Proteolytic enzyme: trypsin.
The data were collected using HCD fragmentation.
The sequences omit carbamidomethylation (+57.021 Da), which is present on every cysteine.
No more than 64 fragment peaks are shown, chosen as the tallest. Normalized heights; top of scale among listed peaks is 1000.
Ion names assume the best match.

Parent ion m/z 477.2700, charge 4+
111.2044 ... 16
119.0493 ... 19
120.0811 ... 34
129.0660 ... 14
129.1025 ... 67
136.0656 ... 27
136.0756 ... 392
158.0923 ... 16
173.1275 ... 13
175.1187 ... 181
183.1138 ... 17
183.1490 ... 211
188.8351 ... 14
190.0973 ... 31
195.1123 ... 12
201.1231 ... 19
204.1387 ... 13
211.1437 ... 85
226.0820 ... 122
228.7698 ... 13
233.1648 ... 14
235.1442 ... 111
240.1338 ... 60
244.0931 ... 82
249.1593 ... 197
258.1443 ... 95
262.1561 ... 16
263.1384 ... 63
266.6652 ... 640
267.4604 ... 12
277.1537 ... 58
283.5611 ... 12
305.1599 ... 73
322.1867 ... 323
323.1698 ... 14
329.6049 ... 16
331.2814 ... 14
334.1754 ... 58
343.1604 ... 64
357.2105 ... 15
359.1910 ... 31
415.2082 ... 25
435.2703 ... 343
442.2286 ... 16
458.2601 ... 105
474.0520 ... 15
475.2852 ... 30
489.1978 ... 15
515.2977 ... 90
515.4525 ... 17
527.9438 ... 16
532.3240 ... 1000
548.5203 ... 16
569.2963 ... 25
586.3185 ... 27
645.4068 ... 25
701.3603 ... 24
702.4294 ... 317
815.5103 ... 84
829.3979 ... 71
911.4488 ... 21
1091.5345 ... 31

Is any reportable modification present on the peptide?
None to report.

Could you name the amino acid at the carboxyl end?
Arginine [R].

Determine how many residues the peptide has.
The peptide has 16 residues.

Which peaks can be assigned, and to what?
175.1187 is y1+ +R; 322.1867 is y2+ +F; 435.2703 is y3+ +I; 532.3240 is y4+ +P; 266.6652 is y4++; 645.4068 is y5+ +L; 702.4294 is y6+ +G; 815.5103 is y7+ +L; 258.1443 is b2+ +KE; 359.1910 is b3+ +T; 458.2601 is b4+ +V; 586.3185 is b5+ +Q; 829.3979 is b7+ +NE; 415.2082 is b7++; 1091.5345 is b9+ +VY; 158.0923 is y1-NH3+; 305.1599 is y2-NH3+; 515.2977 is y4-NH3+; 240.1338 is b2-H2O+; 569.2963 is b5-NH3+; 911.4488 is b8-NH3+; 173.1275 is int(TV-CO); 183.1138 is int(TV-H2O); 183.1490 is int(LP-CO); 201.1231 is int(TV); 211.1437 is int(LP); 226.0820 is int(NE-H2O); 235.1442 is int(VY-CO); 244.0931 is int(NE); 249.1593 is int(YL-CO); 263.1384 is int(VY); 277.1537 is int(YL); 334.1754 is int(YLG); 343.1604 is int(NEV); 120.0811 is Imm-F; 136.0756 is Imm-Y

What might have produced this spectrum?
KETVQNEVYLGLPIFR (probable)

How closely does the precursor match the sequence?
The computed m/z is 477.2663; the error is therefore +7.8 ppm.